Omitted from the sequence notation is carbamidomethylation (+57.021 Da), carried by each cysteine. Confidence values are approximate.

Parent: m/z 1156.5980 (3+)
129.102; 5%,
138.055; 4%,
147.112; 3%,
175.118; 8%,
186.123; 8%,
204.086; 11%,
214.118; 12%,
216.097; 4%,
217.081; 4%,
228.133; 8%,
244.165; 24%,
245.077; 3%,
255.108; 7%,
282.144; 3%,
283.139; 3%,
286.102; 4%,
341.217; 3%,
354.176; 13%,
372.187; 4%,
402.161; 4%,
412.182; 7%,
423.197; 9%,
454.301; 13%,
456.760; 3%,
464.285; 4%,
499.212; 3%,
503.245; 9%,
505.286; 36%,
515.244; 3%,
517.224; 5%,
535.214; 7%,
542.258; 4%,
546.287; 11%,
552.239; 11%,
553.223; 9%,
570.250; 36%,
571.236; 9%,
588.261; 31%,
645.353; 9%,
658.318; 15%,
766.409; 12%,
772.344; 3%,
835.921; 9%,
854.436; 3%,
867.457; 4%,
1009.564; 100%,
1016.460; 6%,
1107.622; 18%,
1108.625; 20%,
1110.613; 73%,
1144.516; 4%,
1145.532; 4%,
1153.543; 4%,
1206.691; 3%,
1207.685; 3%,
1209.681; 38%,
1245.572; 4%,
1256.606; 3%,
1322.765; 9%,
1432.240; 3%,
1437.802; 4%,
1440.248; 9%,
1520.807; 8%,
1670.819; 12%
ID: NVSESAPPSFQTPVNTVSSTNLVTPPAVVSSQPK selected as M+1
Conf.: strong, 90%
Also possible: none
Chemical formula: C151H244N40O53
Calculated mass: 3465.7627 Da
Intensity explained: 67%
Cleavages seen: 15 of 33
Neutral mass: 3466.772 Da (M+1 peak)
Fragment ions: y1-H2O (129.102) | y1 (147.112) | a2 (186.123) | b2 (214.118) | internal NT (216.097) | internal SE (217.081) | internal NL (228.133) | y2 (244.165) | internal PPS (282.144) | b3-H2O (283.139) | b4-H2O (412.182) | y9++ (456.760) | internal PPAVV (464.285) | b5-H2O (499.212) | y10++ (505.286) | b5 (517.224) | y5 (546.287) | b6-H2O (570.250) | b6-NH3 (571.236) | b6 (588.261) | y6 (645.353) | internal PPSFQT (658.318) | y10 (1009.564) | b10 (1016.460) | y11 (1110.613) | b11 (1144.516) | y12 (1209.681) | b12 (1245.572) | y13 (1322.765) | y28++ (1440.248)

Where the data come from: Biological source: Homo sapiens. Cleavage enzyme: trypsin. The data were collected using HCD fragmentation.